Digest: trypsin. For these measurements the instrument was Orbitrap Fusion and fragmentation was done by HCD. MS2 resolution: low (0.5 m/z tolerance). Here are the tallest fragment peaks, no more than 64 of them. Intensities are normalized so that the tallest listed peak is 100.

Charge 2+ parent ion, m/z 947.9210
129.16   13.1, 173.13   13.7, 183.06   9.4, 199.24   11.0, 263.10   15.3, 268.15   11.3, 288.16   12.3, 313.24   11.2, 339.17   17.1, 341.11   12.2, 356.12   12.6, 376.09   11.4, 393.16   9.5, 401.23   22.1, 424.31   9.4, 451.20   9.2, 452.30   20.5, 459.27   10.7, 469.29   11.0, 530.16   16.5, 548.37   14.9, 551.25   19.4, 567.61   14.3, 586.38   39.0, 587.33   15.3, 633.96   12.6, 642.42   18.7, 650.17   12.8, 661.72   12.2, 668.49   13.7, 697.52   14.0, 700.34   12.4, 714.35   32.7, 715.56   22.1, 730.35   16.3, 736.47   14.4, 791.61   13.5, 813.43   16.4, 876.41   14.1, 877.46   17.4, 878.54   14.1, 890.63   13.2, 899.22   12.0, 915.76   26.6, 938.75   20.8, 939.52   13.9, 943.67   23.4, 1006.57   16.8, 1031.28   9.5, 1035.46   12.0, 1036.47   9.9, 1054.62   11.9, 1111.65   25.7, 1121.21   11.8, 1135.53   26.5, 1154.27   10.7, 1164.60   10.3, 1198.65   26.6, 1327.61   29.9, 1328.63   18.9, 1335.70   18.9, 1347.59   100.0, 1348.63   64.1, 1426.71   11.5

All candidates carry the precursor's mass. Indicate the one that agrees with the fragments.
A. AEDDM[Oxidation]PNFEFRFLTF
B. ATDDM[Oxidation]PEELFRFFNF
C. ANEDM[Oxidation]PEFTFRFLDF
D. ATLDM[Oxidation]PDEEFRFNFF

(D)
Totals of matched b and y ions: 0 for A, 5 for B, 2 for C and 11 for D.

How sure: 0.99
Annotation: 1347.59 (y10), 1348.63 (y10 13C), 1135.53 (y8), 401.23 (b4), 877.46 (y6), 1006.57 (y7), 530.16 (b5-18), 730.35 (y5), 548.37 (b5), 173.13 (b2), 268.15 (b3-18), 313.24 (y2)